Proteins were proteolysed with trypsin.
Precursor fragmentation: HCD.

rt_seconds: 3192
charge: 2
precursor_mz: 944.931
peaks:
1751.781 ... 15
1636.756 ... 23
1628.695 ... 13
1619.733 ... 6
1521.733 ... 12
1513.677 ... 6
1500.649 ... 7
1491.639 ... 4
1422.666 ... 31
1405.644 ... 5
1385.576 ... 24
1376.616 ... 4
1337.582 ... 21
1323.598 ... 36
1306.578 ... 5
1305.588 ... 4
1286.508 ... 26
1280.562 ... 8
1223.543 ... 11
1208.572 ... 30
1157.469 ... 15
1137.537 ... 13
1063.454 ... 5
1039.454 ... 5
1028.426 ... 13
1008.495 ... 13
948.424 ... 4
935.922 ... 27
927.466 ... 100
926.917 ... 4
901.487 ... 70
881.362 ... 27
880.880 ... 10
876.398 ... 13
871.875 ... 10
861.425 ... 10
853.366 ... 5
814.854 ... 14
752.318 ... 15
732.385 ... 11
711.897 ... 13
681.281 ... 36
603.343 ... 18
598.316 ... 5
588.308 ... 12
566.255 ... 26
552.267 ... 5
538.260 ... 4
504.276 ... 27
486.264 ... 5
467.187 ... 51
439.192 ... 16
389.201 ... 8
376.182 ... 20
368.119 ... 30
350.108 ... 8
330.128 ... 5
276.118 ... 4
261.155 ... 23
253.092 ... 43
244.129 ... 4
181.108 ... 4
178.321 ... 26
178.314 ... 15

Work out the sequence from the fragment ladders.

The precursor at m/z 944.931 with charge 2+ has a neutral mass of 1887.847 Da.

y ions: C-terminus first, starting mass water plus a proton (19.018):
y2 261.155: +242.137 = a gap that may be E + L/I, or K + N (this step gives no order)
y3 376.182: +115.027 = D
y4 504.276: +128.094 = K
y5 603.343: +99.067 = V
y6 732.385: +129.042 = E
y7 861.425: +129.040 = E
y8 1008.495: +147.070 = F
y9 1137.537: +129.042 = E
y10 1208.572: +71.035 = A
y11 1323.598: +115.026 = D
y12 1422.666: +99.068 = V
y13 1521.733: +99.067 = V
y14 1636.756: +115.023 = D
y15 1751.781: +115.025 = D
Intact peptide (MH+) less the final y ion: 137.07 = H

The b series is read from the N-terminus and starts from a proton (1.007):
b2 253.092: +252.085 = a gap that may be D + H (this step gives no order)
b3 368.119: +115.027 = D
b4 467.187: +99.068 = V
b5 566.255: +99.068 = V
b6 681.281: +115.026 = D
b7 752.318: +71.037 = A
b8 881.362: +129.044 = E
b9 1028.426: +147.064 = F
b10 1157.469: +129.043 = E
b11 1286.508: +129.039 = E
b12 1385.576: +99.068 = V
b13 1513.677: +128.101 = K
b14 1628.695: +115.018 = D
MH+ - H2O - last b ion: 242.15 = a gap that may be K + N (this step gives no order)

That gives HDDVVDAEFEEVKD<gap 242.137>; these steps do not settle the rest.

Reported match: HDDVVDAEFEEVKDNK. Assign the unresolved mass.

NK weighs 242.138, for the gap of 242.137.
Peptide mass: 1887.849 Da (calculated).

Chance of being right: 0.99
Interpreted peaks:
| m/z | ion |
|---|---|
| 467.187 | b4 |
| 253.092 | b2 |
| 681.281 | b6 |
| 1323.598 | y11 |
| 1422.666 | y12 |
| 1208.572 | y10 |
| 368.119 | b3 |
| 935.922 | prec-H2O^2 |
| 881.362 | b8 |
| 504.276 | y4 |
| 1286.508 | b11 |
| 566.255 | b5 |
| 1385.576 | b12 |
| 1636.756 | y14 |
| 261.155 | y2 |
| 376.182 | y3 |
| 603.343 | y5 |
| 439.192 | a4 |
| 752.318 | b7 |
| 1157.469 | b10 |
| 1751.781 | y15 |
| 814.854 | b14^2 |
| 876.398 | y15^2 |
| 1028.426 | b9 |
| 1008.495 | y8 |
| 1137.537 | y9 |
| 1628.695 | b14 |
| 1521.733 | y13 |
| 732.385 | y6 |
| 861.425 | y7 |
| 871.875 | b15^2 |
| 350.108 | b3-H2O |
| 1619.733 | y14-NH3 |
| 1513.677 | b13 |
| 330.128 | internal DDV |
| 486.264 | y4-H2O |
| 1306.578 | y11-NH3 |
| 1405.644 | y12-NH3 |
| 853.366 | a8 |
| 1305.588 | y11-H2O |
| 244.129 | y2-NH3 |
| 538.260 | a5 |